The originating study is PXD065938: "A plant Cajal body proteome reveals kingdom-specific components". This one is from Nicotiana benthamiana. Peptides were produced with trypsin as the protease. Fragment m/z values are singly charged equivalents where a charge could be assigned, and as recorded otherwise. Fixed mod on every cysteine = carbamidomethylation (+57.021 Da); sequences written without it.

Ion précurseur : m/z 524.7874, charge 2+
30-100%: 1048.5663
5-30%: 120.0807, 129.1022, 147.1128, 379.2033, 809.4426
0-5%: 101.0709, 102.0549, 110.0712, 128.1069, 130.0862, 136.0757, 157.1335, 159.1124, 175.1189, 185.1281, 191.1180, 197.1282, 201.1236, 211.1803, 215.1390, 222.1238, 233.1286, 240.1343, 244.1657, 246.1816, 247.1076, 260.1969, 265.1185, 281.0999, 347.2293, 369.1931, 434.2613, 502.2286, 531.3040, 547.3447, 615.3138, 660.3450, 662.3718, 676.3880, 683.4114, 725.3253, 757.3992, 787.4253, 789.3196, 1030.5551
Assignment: [Gln->pyro-Glu]-QKFDLSTVK (secure)
PTMs: cyclisation to pyroglutamate on the N-terminus
Molecular formula: C48H77N11O15
Calculated mass: 1047.5601 Da
Precursor error: +0.2 ppm
Explained intensity: 73%
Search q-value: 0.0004
Stretches of unproven order: Q1-K2
Explained peaks: immonium Q at 101.0709, immonium F at 120.0807, y1-H2O+ at 129.1022, y1-NH3+ at 130.0862, y1+ at 147.1128, b2-H2O+ at 222.1238, b2+ at 240.1343, y2+ at 246.1816, y3+ at 347.2293, b3-H2O+ at 369.1931, y4+ at 434.2613, b4+ at 502.2286, y5+ at 547.3447, b5+ at 615.3138, y6+ at 662.3718, y7+ at 809.4426, precursor+ at 1048.5663